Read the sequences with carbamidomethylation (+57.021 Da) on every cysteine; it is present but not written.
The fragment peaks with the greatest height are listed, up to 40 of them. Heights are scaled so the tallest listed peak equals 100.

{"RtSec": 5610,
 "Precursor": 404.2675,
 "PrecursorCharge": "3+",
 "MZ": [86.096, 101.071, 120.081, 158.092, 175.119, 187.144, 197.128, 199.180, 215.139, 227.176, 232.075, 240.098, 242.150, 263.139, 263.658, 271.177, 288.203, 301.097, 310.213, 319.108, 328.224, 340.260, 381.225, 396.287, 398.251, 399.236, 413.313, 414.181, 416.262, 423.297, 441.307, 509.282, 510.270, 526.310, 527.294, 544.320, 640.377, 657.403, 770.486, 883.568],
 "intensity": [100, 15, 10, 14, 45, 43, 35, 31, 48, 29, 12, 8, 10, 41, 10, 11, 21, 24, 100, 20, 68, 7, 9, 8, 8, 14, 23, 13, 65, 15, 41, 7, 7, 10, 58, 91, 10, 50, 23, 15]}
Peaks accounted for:
175.119 → y1 +R
288.203 → y2 +I
416.262 → y3 +Q
544.320 → y4 +Q
657.403 → y5 +L
770.486 → y6 +I
883.568 → y7 +L
215.139 → b2 +IT
328.224 → b3 +L
441.307 → b4 +L
158.092 → y1-NH3
271.177 → y2-NH3
398.251 → y3-H2O
399.236 → y3-NH3
526.310 → y4-H2O
527.294 → y4-NH3
640.377 → y5-NH3
197.128 → b2-H2O
310.213 → b3-H2O
423.297 → b4-H2O
187.144 → a2
413.313 → a4
199.180 → internal LL-CO
227.176 → internal LL
242.150 → internal LQ
340.260 → internal LLI
86.096 → L/I immonium
101.071 → Q immonium
ID: ITLLILQQIR, probability 0.99
PTMs: none | Monoisotopic mass: 1209.7809 Da | Intensity explained: 86% | Cleavages seen: 8 of 9 | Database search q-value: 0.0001 | Neutral mass: 1209.781 Da | Order not fixed by the main ion series: I1-T2

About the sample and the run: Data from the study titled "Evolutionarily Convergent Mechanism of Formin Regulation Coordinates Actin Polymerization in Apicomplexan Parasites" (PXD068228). Sample: Toxoplasma gondii ME49. Digestion protease: trypsin. MS instrument: Orbitrap Eclipse.